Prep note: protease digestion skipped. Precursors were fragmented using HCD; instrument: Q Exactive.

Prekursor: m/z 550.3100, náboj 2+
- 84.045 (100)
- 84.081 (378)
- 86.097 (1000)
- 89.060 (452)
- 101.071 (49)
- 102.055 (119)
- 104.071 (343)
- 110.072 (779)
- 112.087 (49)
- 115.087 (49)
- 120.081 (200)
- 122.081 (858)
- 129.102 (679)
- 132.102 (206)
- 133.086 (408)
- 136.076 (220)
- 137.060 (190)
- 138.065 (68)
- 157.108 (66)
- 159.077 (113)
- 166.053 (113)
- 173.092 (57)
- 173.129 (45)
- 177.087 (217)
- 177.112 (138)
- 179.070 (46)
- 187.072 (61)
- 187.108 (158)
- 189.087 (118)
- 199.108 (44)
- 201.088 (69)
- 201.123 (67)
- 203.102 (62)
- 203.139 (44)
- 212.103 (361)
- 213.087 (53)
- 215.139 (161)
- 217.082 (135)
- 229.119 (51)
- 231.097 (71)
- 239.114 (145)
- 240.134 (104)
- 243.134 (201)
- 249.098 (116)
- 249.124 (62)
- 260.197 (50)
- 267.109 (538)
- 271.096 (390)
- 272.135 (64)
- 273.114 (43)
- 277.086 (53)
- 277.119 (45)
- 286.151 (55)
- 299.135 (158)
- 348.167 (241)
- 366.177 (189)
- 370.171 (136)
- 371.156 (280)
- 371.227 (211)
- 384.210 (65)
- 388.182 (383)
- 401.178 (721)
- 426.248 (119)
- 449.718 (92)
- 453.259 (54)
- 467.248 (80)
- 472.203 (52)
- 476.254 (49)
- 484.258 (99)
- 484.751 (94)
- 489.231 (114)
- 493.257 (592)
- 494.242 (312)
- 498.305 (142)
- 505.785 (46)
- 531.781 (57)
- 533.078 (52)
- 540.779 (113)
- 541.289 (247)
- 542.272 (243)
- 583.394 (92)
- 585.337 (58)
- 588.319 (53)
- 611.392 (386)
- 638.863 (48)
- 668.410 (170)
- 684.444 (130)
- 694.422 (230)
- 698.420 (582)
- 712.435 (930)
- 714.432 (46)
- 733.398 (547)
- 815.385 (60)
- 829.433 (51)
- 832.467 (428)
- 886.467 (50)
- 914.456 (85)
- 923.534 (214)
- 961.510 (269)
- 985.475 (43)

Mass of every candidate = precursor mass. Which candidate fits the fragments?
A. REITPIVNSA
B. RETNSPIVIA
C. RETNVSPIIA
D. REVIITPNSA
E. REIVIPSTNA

Candidate D: REVIITPNSA.

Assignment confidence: confident
Peak assignments:
m/z 177.09: y2
m/z 388.18: y4
m/z 489.23: y5
m/z 286.15: b2
m/z 498.31: b4
m/z 611.39: b5
m/z 712.44: b6
m/z 923.53: b8
m/z 505.79: b9++
m/z 159.08: y2-H2O
m/z 370.17: y4-H2O
m/z 371.16: y4-NH3
m/z 472.20: y5-NH3
m/z 694.42: b6-H2O
m/z 453.26: b8-H2O++
m/z 583.39: a5
m/z 684.44: a6
m/z 299.14: internal-PNS
m/z 84.05: imm(E-H2O)
m/z 86.10: imm(L/I)
m/z 102.06: imm(E)
m/z 112.09: imm(R-NH3)